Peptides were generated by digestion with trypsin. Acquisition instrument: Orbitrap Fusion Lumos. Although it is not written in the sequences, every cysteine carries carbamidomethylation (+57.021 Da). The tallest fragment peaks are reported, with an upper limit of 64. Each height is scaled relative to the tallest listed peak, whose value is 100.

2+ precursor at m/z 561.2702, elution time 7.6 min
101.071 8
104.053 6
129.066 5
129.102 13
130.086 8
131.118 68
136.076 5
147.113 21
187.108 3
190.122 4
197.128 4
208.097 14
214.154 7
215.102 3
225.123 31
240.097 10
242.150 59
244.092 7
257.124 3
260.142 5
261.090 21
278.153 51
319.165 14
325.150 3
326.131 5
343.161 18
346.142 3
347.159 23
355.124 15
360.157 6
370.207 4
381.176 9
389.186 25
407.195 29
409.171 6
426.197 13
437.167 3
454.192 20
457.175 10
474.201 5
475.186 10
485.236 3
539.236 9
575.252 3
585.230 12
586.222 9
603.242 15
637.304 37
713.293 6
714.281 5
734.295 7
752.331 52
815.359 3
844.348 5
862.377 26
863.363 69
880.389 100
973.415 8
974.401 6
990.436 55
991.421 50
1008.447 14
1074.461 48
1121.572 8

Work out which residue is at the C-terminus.
K, that is, lysine.

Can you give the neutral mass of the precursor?
The value is 1120.526 Da, the product of (m/z − 1.00728) and 2.

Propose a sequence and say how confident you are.
LQQDVMEMK (confidence 99%)

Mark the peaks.
y1+ at 147.113, y2+ at 278.153, y3+ at 407.195, y5+ at 637.304, y6+ at 752.331, y7+ at 880.389, y8+ at 1008.447, b2+ at 242.150, b3+ at 370.207, b4+ at 485.236, y1-H2O+ at 129.102, y1-NH3+ at 130.086, y2-H2O+ at 260.142, y3-H2O+ at 389.186, y7-H2O+ at 862.377, y7-NH3+ at 863.363, y8-H2O+ at 990.436, y8-NH3+ at 991.421, b2-NH3+ at 225.123, a2+ at 214.154, internal DV-CO at 187.108, internal DV at 215.102, internal QD at 244.092, internal QQ at 257.124, internal ME at 261.090, internal QDV at 343.161, internal DVM at 346.142, internal VME at 360.157, internal QDVM at 474.201, internal DVME at 475.186, imm(Q) at 101.071, imm(M) at 104.053

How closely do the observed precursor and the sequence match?
m/z (calc) = 561.2701; error = +0.2 ppm.

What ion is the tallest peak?
Peak m/z 880.389 -> y7+: the last 7 residues (QDVMEMK), charge 1+.

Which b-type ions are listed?
b2, b3 and b4.